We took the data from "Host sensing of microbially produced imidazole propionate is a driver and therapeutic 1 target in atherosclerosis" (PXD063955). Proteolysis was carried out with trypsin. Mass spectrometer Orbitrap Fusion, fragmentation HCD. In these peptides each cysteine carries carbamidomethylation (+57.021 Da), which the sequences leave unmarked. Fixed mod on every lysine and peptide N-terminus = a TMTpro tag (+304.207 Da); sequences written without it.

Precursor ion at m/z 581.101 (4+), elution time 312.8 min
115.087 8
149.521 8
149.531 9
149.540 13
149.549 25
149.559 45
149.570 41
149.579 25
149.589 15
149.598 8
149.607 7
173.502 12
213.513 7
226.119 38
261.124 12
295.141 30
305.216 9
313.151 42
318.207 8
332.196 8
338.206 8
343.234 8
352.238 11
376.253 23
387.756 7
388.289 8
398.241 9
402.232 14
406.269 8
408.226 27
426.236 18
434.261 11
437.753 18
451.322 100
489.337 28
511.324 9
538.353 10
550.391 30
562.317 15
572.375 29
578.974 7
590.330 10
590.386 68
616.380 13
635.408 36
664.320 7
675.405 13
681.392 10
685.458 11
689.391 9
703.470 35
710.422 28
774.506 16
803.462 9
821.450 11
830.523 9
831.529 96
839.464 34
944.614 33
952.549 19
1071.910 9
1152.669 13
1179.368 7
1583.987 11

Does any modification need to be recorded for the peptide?
Negative.

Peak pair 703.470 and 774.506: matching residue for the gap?
The two peaks differ by 71.036; this matches alanine (A), residue mass 71.037.

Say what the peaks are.
451.322 y1, 550.391 y2, 710.422 y3, 839.464 y4, 952.549 y5, 1152.669 y7, 689.391 y9^2, 376.253 b1, 489.337 b2, 590.386 b3, 703.470 b4, 774.506 b5, 831.529 b6, 944.614 b7, 821.450 y4-H2O, 572.375 b3-H2O, 685.458 b4-H2O, 226.119 int PQ, 295.141 int PQS-H2O, 313.151 int PQS, 426.236 int IPQS, 305.216 intact tag

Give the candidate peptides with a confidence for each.
AITIAGIPQSIIECVK
Confidence in the match: confident, 99%

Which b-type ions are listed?
b1, b2, b3, b4, b5, b6 and b7.

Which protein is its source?
Poly(rC)-binding protein 2 (Pcbp2, Q61990), residues 145 to 160.